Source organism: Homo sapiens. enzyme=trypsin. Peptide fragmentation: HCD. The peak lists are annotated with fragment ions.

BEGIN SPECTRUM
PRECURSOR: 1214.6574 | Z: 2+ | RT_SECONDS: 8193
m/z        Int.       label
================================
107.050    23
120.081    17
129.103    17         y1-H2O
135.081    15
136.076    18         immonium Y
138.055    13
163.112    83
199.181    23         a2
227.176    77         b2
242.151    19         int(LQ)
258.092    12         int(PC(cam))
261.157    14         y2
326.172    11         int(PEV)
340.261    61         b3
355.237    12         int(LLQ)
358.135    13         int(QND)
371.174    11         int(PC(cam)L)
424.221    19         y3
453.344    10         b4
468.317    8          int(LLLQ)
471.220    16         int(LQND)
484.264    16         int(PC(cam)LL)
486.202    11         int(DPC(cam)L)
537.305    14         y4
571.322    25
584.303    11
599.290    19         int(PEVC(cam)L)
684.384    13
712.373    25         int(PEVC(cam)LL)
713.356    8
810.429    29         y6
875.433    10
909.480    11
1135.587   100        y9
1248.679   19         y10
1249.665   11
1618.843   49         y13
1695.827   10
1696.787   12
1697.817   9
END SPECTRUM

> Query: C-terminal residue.
It is lysine (K).

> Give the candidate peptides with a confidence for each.
ILLLQNDPC(cam)LLPEVC(cam)LLYNK
Match probability: 99%

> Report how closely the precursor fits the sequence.
Referenced to the computed m/z of 1214.6526, the error is +4.0 ppm.

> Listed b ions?
b2, b3 and b4.